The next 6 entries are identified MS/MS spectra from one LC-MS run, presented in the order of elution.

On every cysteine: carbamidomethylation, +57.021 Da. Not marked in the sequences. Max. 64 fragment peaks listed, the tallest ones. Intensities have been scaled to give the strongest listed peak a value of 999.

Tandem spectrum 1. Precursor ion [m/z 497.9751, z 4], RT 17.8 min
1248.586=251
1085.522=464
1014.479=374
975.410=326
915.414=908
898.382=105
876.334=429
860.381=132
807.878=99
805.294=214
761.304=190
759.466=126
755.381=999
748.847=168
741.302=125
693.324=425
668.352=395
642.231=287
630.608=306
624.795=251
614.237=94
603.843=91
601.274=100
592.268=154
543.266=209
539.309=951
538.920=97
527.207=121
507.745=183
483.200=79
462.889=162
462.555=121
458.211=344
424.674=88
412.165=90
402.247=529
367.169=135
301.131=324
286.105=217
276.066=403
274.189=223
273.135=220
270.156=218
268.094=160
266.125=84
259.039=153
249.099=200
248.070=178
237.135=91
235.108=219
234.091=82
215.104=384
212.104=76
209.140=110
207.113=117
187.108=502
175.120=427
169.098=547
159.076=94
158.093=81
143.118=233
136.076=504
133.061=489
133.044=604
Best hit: VDCTQHYAVCSEHQVR (0.99)
Chemical formula: C81H125N27O28S2
Precursor mass error: +4.2 ppm
Matched intensity: 74%
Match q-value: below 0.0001
Species: Mus musculus
Order not fixed by the main ion series: T4-Q5
Peak annotations:
133.044	imm(C(cam))
136.076	imm(Y)
158.093	y1-NH3
175.120	y1
187.108	a2
207.113	YA-CO internal
215.104	b2
235.108	YA internal
248.070	CS internal
266.125	QH internal
270.156	y4++
273.135	HY-CO internal
274.189	y2
276.066	DC internal
301.131	HY internal
402.247	y3
458.211	y7++
462.555	y11+++
462.889	y11+++ M+1
507.745	y8++
527.207	CTQH internal
538.920	y13+++
539.309	y4
543.266	y9++
592.268	y14+++
624.795	y10++
630.608	y15+++
668.352	y5
693.324	y11++
741.302	b6
748.847	y12-NH3++
755.381	y6
807.878	y13++
898.382	y7-NH3
915.414	y7
975.410	b8
1014.479	y8
1085.522	y9
1248.586	y10

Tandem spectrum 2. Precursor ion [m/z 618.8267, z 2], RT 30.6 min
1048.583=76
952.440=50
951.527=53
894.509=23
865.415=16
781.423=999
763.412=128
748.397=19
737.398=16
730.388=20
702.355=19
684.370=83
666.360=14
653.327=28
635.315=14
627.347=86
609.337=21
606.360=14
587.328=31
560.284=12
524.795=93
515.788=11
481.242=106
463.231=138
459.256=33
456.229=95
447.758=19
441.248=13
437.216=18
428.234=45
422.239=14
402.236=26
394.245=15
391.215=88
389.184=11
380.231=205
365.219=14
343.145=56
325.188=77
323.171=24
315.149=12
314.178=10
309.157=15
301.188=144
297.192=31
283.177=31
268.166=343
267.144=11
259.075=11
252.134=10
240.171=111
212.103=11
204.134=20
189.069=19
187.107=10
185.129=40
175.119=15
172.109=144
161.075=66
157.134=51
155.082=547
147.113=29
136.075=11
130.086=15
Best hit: GMPGLPGPAGTPGK (0.99)
Chemical formula: C54H89N15O16S
Precursor mass error: +4.5 ppm
Matched intensity: 76%
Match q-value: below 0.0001
Species: Mus musculus
Order not fixed by the main ion series: G1-M2, P8-A9
Peak annotations:
130.086	y1-NH3
147.113	y1
155.082	PG internal
161.075	a2
187.107	y2-NH3
189.069	b2
204.134	y2
252.134	PGP internal
268.166	PGL internal
283.177	y3-H2O
301.188	y3
314.178	y7++
315.149	a4
323.171	PGPA internal
325.188	GLPG internal
343.145	b4
365.219	PGLP internal
391.215	y9++
402.236	y4
422.239	PGLPG internal
428.234	a5
441.248	y5-H2O
447.758	y10++
456.229	b5
459.256	y5
481.242	PGPAGT internal
515.788	y12-H2O++
524.795	y12++
609.337	y7-H2O
627.347	y7
666.360	y8-H2O
684.370	y8
763.412	y9-H2O
781.423	y9
894.509	y10
951.527	y11
1048.583	y12

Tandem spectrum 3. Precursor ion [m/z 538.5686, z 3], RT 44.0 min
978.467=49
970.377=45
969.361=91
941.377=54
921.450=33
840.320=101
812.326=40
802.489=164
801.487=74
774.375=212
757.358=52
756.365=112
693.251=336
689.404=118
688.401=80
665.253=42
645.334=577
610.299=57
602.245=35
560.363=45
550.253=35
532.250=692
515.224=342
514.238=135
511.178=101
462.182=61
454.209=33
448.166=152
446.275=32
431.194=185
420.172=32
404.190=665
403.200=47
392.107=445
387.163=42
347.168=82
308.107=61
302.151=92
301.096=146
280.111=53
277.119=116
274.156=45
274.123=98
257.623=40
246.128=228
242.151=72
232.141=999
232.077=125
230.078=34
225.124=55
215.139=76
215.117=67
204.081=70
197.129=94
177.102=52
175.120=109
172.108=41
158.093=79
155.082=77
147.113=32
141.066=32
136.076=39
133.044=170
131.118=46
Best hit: CACFPGFELQGDGR (0.99)
Chemical formula: C68H100N20O22S2
Precursor mass error: +4.8 ppm
Matched intensity: 75%
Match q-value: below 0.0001
Species: Mus musculus
Order not fixed by the main ion series: C1-A2, F4-P5
Peak annotations:
133.044	a1
155.082	PG internal
158.093	y1-NH3
175.120	y1
204.081	a2
215.117	y2-NH3
230.078	GDG internal
232.077	b2
232.141	y2
242.151	LQ internal
257.623	y5-H2O++
277.119	FE internal
280.111	CF-CO internal
302.151	FPG internal
308.107	CF internal
347.168	y3
387.163	y4-NH3
392.107	b3
404.190	y4
431.194	PGFE internal
462.182	CFPG internal
514.238	y5-H2O
515.224	y5-NH3
532.250	y5
645.334	y6
665.253	a6
693.251	b6
756.365	y7-H2O
774.375	y7
812.326	a7
840.320	b7
921.450	y8
969.361	b8
978.467	y9

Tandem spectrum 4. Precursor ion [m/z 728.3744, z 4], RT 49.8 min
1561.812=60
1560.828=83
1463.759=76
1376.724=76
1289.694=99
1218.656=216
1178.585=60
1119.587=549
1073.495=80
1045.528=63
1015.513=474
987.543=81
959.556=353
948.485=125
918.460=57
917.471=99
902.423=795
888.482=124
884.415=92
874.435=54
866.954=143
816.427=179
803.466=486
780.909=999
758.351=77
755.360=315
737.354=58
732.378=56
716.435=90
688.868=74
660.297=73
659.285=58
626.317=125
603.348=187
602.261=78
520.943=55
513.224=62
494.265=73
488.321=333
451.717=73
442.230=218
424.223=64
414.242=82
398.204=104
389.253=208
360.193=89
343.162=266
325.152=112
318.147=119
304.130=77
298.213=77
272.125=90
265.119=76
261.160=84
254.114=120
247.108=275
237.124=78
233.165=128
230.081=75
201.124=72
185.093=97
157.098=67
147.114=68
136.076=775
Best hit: GPDKDIEFIYTAPSSAVCGVSLDVGGKK (0.99)
Chemical formula: C128H204N32O43S
Precursor mass error: +7.0 ppm
Matched intensity: 85%
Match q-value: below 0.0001
Species: Mus musculus
Order not fixed by the main ion series: G1-K4, D5-I6, G19-V20, G25-K27
Peak annotations:
136.076	imm(Y)
147.114	y1
157.098	GV internal
185.093	PS internal
201.124	SL internal
233.165	FI-CO internal
237.124	YT-CO internal
247.108	YT-H2O internal
254.114	PSS-H2O internal
261.160	FI internal
265.119	YT internal
272.125	PSS internal
343.162	APSS internal
389.253	y4
398.204	b4
424.223	FIY internal
442.230	PSSAV internal
451.717	b8++
488.321	y5
520.943	y16+++
602.261	PSSAVC internal
603.348	y6
626.317	b6
688.868	y14++
716.435	y7
732.378	y15++
737.354	b7-H2O
755.360	b7
780.909	y16++
803.466	y8
816.427	y17++
866.954	y18++
874.435	a8
884.415	b8-H2O
902.423	b8
948.485	y19++
959.556	y10
1015.513	b9
1119.587	y11
1178.585	b10
1218.656	y12
1289.694	y13
1376.724	y14
1463.759	y15

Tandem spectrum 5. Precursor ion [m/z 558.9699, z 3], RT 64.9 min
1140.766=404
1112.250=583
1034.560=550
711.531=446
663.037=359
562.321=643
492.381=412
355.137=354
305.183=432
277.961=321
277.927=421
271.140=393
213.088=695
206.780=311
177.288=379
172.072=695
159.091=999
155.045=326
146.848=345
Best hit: GNVLAWPDFLSGITGK (0.90)
Chemical formula: C78H119N19O22
Precursor mass error: +6.1 ppm
Matched intensity: 52%
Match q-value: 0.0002
Species: Mus musculus
Order not fixed by the main ion series: G1-N2, L4-W6, P7-L10, S11-I13, T14-K16
Peak annotations:
155.045	b2-NH3
159.091	imm(W)
172.072	b2
213.088	PD internal
271.140	b3
305.183	y3
562.321	y6
1034.560	y10

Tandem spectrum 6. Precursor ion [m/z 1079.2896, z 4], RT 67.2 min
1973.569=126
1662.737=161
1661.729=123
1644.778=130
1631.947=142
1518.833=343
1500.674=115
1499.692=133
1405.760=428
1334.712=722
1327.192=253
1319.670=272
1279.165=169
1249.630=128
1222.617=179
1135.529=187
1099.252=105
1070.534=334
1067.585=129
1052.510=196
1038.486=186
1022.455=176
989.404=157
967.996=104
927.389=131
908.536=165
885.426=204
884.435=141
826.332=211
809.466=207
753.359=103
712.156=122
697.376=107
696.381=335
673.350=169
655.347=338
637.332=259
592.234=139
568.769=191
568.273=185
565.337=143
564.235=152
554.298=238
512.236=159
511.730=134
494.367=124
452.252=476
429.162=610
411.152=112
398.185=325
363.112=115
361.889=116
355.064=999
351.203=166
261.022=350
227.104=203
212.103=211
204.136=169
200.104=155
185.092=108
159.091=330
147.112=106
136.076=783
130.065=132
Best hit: AQGTLTTPNWPESDYPPGISCSWHIIAPSNQVIMLTFGK (0.90)
Chemical formula: C195H293N49O58S2
Precursor mass error: +8.5 ppm
Matched intensity: 58%
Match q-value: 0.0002
Species: Mus musculus
Order not fixed by the main ion series: A1-Q2, G3-T4, L5-T7, P8-N9, P11-Y15, P16-H24, P28-Q31
Peak annotations:
136.076	imm(Y)
147.112	y1
159.091	imm(W)
185.092	PS internal
200.104	b2
204.136	y2
212.103	PN internal
227.104	PE internal
351.203	y3
398.185	PNW internal
429.162	PESD internal
452.252	y4
554.298	b6-H2O
565.337	y5
655.347	b7-H2O
673.350	b7
696.381	y6
809.466	y7
884.435	b9
908.536	y8
1052.510	b10-H2O
1070.534	b10
1319.670	y35+++
1327.192	y24++
1334.712	y12
1405.760	y13
1518.833	y14
1631.947	y15
1661.729	b15
1662.737	b15 M+1

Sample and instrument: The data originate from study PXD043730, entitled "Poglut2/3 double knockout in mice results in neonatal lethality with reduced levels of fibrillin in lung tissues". Sample from Mus musculus. The digestion used trypsin. Spectra from Q Exactive, fragmentation method HCD.